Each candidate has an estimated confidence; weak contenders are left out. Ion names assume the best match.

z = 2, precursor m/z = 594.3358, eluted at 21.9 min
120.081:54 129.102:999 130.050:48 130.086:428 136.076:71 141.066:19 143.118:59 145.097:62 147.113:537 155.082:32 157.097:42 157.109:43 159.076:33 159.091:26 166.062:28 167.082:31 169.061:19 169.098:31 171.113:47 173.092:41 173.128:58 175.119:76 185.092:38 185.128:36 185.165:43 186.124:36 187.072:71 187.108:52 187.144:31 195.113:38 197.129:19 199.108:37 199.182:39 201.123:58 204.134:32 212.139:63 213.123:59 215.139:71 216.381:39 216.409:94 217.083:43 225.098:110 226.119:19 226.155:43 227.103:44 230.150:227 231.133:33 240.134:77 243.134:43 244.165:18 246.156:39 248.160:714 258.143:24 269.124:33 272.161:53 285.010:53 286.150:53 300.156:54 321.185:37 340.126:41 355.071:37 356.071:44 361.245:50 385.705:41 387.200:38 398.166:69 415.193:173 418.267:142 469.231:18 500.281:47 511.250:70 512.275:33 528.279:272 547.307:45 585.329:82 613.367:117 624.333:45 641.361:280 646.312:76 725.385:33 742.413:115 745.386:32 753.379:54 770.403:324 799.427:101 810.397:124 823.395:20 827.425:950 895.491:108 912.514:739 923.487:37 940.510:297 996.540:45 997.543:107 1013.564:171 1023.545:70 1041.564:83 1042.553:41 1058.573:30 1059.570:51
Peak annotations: 129.10 -> y1-18, 130.09 -> y1-17, 143.12 -> internal-GL-28, 147.11 -> y1, 159.08 -> internal-EG-28, 169.06 -> internal-EG-18, 171.11 -> internal-GL, 187.07 -> internal-EG, 187.14 -> internal-LT-28, 197.13 -> internal-LT-18, 215.14 -> internal-LT, 230.15 -> y2-18, 231.13 -> y2-17, 243.13 -> internal-EI, 248.16 -> y2, 269.12 -> b2-17, 272.16 -> internal-GLT, 286.15 -> b2, 300.16 -> internal-IEG, 321.19 -> b5^2, 361.25 -> y3, 385.71 -> b6^2, 387.20 -> a3, 398.17 -> b3-17, 415.19 -> b3, 418.27 -> y4, 500.28 -> a4, 511.25 -> b4-17, 512.28 -> b9-18^2, 528.28 -> b4, 547.31 -> y5, 585.33 -> parent-18^2, 613.37 -> a5, 624.33 -> b5-17, 641.36 -> b5, 742.41 -> a6, 753.38 -> b6-17, 770.40 -> b6, 799.43 -> a7, 810.40 -> b7-17, 827.43 -> b7, 912.51 -> a8, 923.49 -> b8-17, 940.51 -> b8, 1013.56 -> a9, 1023.55 -> b9-18, 1041.56 -> b9
Candidate peptides:
#1 REEIIEGLTK	0.99
Modified residues: none
Precursor error: +1.1 ppm
Matched intensity: 77%
Backbone bonds with an ion: 8 of 9
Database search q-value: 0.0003
Observed mass: 1186.657 Da

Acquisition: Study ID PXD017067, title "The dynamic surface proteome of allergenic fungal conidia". Conditions of this sample: organism: Alternaria alternata; material: resting conidia. Protein digestion was performed with trypsin. The mass spectrometer used for acquisition was Q Exactive.